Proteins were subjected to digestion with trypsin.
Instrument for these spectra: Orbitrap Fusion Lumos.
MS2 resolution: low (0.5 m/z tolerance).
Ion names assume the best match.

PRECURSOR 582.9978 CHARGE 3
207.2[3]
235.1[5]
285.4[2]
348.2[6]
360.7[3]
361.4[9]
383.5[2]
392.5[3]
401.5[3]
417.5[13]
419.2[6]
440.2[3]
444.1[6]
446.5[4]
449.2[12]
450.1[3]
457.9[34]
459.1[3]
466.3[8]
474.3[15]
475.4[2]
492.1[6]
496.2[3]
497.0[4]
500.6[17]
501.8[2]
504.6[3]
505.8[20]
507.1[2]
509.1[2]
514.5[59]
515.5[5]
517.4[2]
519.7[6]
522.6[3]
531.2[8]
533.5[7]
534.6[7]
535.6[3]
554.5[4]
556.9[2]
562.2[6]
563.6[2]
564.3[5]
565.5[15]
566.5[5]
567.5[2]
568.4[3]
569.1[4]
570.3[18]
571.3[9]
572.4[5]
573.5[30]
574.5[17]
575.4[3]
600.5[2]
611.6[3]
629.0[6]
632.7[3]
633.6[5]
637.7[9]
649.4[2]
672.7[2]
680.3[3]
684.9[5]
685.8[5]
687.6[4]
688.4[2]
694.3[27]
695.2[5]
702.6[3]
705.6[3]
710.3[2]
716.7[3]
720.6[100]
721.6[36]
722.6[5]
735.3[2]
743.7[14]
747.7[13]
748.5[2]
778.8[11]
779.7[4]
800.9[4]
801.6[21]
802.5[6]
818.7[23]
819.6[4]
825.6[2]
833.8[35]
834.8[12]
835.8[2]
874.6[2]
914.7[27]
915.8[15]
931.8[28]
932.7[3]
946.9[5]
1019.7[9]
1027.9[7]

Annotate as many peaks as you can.
361.4 is y3 | 573.5 is y5 | 720.6 is y6 | 833.8 is y7 | 417.5 is y7(2+) | 801.6 is b7 | 914.7 is b8 | 457.9 is b8(2+) | 514.5 is b9(2+) | 637.7 is b11(2+) | 694.3 is b12(2+) | 743.7 is b13(2+) | 702.6 is y6-H2O | 568.4 is b5-H2O | 449.2 is b8-H2O(2+) | 721.6 is y6 13C | 802.5 is b7 13C | 834.8 is y7 13C | 915.8 is b8 13C

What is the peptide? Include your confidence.
* LHAYTTNLLFVLVDK	0.99